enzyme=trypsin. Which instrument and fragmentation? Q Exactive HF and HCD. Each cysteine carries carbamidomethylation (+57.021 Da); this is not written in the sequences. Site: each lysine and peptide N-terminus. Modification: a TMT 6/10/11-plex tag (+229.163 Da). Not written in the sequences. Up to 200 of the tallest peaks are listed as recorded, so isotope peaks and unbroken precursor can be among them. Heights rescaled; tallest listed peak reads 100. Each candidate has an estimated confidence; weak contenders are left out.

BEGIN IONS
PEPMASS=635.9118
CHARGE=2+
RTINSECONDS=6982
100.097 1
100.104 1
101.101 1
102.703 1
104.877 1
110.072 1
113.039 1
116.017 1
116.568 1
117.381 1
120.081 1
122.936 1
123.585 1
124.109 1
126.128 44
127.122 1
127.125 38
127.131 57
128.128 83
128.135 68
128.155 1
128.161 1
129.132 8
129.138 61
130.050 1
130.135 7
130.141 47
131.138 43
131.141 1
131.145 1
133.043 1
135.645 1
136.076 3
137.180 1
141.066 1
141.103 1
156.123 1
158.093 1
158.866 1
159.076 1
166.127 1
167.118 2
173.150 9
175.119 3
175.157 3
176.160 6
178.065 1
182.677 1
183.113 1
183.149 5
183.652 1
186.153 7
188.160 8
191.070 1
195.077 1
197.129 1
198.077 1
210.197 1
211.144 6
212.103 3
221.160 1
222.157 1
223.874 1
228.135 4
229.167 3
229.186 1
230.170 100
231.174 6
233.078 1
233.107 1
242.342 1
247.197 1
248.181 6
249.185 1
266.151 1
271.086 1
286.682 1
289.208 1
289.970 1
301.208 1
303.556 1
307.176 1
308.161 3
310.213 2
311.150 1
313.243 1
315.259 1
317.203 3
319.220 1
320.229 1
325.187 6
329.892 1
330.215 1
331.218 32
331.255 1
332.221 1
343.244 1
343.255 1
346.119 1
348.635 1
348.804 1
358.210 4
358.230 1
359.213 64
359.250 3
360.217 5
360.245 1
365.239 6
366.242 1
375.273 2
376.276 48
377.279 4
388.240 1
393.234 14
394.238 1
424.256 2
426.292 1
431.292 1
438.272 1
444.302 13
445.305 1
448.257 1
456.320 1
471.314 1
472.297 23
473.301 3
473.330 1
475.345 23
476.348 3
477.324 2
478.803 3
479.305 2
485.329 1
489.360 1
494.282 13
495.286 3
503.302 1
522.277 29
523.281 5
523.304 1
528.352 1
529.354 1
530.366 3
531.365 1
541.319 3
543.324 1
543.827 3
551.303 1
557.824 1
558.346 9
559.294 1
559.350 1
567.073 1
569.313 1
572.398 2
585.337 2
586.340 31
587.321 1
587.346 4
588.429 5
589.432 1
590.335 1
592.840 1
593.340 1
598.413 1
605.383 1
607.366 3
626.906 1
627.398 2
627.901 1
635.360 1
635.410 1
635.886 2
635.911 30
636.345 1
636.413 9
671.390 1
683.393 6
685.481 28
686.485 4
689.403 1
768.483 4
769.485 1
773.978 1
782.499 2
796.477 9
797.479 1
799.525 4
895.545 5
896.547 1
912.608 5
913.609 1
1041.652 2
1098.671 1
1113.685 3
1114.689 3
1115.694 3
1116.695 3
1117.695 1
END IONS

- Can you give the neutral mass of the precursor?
  Computed: 1269.809 Da. Method: (m/z − 1.00728) × 2.

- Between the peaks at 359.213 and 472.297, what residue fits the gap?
  The interval measures 113.084 and matches leucine or isoleucine (L/I), residue mass 113.084.

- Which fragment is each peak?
  cleaved tag 230.170
reporter ion 128.128
reporter ion 128.135
b1 359.213
reporter ion 129.138
reporter ion 127.131
y1 376.276
reporter ion 130.141
reporter ion 126.128
reporter ion 131.138
reporter ion 127.125
a1 331.218
b3 586.340
parent²⁺ 635.911
y4 685.481
y2 475.345
b2 472.297
a2 444.302
a3 558.346
parent²⁺+i 636.413
b5 796.477
reporter ion 129.132
reporter ion 130.135
internal-INP 325.187
internal-PL 211.144
b4 683.393
cleaved tag+i 231.174
y3 588.429
b6 895.545
b1+i 360.217
y6 912.608
internal-PL-CO 183.149
b3+i 587.346
y1+i 377.279
y4+i 686.485
y5 799.525
a5 768.483
internal-IN 228.135
b2+i 473.301
internal-NP 212.103
y2+i 476.348
y1-NH3 359.250
parent-NH3²⁺ 627.398
internal-PLV 310.213
internal-NPLV 424.256
y5-NH3 782.499
a1+i 332.221
b5+i 797.479
reporter ion 131.145
b3-NH3 569.313
b6+i 896.547
a5+i 769.485
a2+i 445.305
reporter ion 127.122
a3+i 559.350
reporter ion 131.141
y4²⁺ 343.244
parent-H2O²⁺ 626.906
y6+i 913.609
parent-NH3²⁺+i 627.901
y3+i 589.432
internal-INPL 438.272

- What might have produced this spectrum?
  EINPLVK
Confidence: confident, 99%
Other candidates: -